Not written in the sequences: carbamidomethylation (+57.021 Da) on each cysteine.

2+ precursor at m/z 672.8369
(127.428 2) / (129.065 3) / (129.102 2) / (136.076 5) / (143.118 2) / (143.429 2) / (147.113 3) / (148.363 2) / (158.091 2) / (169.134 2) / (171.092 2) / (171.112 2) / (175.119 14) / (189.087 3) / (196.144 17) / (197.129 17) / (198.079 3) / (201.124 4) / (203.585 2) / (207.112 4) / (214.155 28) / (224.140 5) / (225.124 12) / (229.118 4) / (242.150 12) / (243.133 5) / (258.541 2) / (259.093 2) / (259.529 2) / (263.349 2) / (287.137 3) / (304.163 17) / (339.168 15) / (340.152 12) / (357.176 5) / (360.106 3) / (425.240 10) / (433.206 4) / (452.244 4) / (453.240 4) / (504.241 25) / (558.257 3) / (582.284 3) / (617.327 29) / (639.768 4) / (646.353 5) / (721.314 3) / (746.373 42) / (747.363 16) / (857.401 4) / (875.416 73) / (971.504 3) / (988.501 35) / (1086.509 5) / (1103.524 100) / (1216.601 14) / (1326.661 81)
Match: QLDLEELAEER
Reliability: high
Mods: none
Chemical formula: C56H93N15O23
Monoisotopic mass: 1343.6569 Da
Precursor mass error: +1.8 ppm
Matched intensity: 70%
Backbone bonds with an ion: 10 of 10
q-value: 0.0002
Neutral mass: 1343.659 Da
Explained peaks: 158.091 (y1-NH3); 175.119 (y1); 201.124 (internal LD-CO); 214.155 (a2); 224.140 (b2-H2O); 225.124 (b2-NH3); 229.118 (internal LD); 242.150 (b2); 243.133 (internal LE); 259.093 (internal EE); 287.137 (y2-NH3); 304.163 (y2); 339.168 (b3-H2O); 340.152 (b3-NH3); 357.176 (b3); 433.206 (y3); 452.244 (b4-H2O); 453.240 (b4-NH3); 504.241 (y4); 582.284 (b5-NH3); 617.327 (y5); 746.373 (y6); 857.401 (y7-H2O); 875.416 (y7); 988.501 (y8); 1086.509 (y9-NH3); 1103.524 (y9); 1216.601 (y10)

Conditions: Species in the dataset: Spodoptera frugiperda and Trichoplusia ni. Conditions of this sample: strain: High Five; material: cells; extract: tryptic peptides, high pH reversed-phase prefractionated; method: MaxQuant Andromeda peak list, HCD FTMS. The peptides come from proteins digested with trypsin. Charge deconvolution was applied to those fragments whose charge was readable.